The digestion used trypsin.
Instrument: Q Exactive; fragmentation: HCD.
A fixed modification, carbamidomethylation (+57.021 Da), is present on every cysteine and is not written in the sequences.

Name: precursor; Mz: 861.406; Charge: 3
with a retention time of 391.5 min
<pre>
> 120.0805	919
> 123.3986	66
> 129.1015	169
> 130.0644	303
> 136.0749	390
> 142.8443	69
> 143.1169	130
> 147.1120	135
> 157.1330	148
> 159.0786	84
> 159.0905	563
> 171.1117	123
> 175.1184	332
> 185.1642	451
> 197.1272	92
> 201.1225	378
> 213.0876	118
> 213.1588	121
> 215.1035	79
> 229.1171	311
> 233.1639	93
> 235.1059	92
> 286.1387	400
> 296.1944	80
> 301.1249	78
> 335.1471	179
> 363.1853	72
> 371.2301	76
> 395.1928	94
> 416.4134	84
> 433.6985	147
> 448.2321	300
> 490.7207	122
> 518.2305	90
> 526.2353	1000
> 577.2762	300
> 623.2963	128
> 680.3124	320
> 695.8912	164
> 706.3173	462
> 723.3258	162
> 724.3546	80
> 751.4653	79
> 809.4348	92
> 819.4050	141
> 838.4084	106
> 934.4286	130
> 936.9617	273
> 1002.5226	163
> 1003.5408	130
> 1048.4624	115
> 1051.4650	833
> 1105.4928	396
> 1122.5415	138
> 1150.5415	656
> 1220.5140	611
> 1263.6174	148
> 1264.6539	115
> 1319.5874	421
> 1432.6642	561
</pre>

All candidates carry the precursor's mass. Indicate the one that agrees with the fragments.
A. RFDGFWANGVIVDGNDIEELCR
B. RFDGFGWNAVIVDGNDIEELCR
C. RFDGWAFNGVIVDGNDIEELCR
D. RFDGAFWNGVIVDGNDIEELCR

B

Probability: 99%
Ions assigned: y1 (175.1184), y2 (335.1471), y3 (448.2321), y4 (577.2762), y5 (706.3173), y6 (819.4050), y7 (934.4286), y8 (1048.4624), y9 (1105.4928), y10 (1220.5140), y11 (1319.5874), y12 (1432.6642), b5 (623.2963), b6 (680.3124), b7^2 (433.6985), b8^2 (490.7207), b9 (1051.4650), b9^2 (526.2353), b10 (1150.5415), b11 (1263.6174), a10 (1122.5415), internal-AV-CO (143.1169), internal-AV (171.1117), internal-VI-CO (185.1642), internal-DI-CO (201.1225), internal-VI (213.1588), internal-VD (215.1035), internal-DI (229.1171), immonium F (120.0805), immonium W (159.0905)